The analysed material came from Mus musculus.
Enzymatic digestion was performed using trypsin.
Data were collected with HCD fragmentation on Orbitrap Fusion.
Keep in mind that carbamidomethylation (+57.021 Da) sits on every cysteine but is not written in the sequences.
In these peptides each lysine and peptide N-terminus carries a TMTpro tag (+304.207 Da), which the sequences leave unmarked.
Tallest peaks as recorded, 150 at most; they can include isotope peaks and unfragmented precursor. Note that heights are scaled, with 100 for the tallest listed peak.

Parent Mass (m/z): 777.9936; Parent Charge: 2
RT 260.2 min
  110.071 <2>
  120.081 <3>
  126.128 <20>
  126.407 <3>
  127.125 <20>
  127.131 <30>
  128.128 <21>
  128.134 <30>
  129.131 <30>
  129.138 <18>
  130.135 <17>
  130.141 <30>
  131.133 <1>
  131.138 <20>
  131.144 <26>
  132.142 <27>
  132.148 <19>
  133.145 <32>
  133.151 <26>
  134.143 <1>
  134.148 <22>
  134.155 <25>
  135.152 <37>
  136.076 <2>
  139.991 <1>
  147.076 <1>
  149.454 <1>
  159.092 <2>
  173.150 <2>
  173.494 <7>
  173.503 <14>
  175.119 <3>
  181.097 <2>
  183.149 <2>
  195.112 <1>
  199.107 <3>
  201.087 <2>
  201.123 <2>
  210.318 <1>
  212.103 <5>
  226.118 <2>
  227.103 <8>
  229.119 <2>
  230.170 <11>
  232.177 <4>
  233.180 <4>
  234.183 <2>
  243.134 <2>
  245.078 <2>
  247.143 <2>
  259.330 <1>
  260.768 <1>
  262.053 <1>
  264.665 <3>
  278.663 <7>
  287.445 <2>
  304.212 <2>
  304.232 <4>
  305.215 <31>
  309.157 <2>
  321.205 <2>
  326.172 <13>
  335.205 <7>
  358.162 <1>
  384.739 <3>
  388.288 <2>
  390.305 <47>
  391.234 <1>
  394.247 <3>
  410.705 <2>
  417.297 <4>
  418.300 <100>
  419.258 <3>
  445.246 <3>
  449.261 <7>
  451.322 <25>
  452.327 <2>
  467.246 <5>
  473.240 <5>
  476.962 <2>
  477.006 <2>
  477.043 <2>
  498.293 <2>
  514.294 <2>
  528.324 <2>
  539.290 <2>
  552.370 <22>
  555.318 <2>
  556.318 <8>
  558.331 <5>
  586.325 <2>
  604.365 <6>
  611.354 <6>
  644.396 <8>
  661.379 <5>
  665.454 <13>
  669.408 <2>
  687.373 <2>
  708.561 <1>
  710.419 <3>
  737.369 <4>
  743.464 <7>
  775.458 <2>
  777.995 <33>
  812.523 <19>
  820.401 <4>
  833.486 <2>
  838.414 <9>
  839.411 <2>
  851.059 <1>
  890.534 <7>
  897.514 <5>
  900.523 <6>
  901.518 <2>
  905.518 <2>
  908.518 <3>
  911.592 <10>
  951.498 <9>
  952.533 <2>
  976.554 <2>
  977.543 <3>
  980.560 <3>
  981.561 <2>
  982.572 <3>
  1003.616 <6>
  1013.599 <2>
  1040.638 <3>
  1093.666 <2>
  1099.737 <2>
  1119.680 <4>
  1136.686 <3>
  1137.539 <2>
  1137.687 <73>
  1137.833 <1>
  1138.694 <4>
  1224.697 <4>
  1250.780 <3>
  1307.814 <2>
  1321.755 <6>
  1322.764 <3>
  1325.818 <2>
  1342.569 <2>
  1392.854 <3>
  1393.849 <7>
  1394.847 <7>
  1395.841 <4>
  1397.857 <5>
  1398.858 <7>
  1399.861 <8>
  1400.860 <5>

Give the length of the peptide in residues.
8 residues in total.

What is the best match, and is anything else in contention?
1. IPEVFLTK (confidence 99%)

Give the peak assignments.
120.08 = immonium F, 126.13 = tag reporter, 127.13 = tag reporter, 127.13 = tag reporter, 128.13 = tag reporter, 128.13 = tag reporter, 129.13 = tag reporter, 129.14 = tag reporter, 130.14 = tag reporter, 130.14 = tag reporter, 131.13 = tag reporter, 131.14 = tag reporter, 131.14 = tag reporter, 132.14 = tag reporter, 132.15 = tag reporter, 133.15 = tag reporter, 133.15 = tag reporter, 134.14 = tag reporter, 134.15 = tag reporter, 134.16 = tag reporter, 135.15 = tag reporter, 199.11 = int(PE-CO), 201.12 = int(EV-CO), 227.10 = int(PE), 229.12 = int(EV), 247.14 = int(VF), 305.22 = tag ion, 326.17 = int(PEV), 390.31 = a1, 418.30 = b1, 451.32 = y1, 452.33 = y1 iso1, 473.24 = int(PEVF), 552.37 = y2, 586.33 = int(PEVFL), 644.40 = b3, 665.45 = y3, 687.37 = int(PEVFLT), 743.46 = b4, 778.00 = parent++, 812.52 = y4, 890.53 = b5, 911.59 = y5, 1003.62 = b6, 1040.64 = y6, 1119.68 = y7-H2O, 1137.69 = y7, 1138.69 = y7 iso1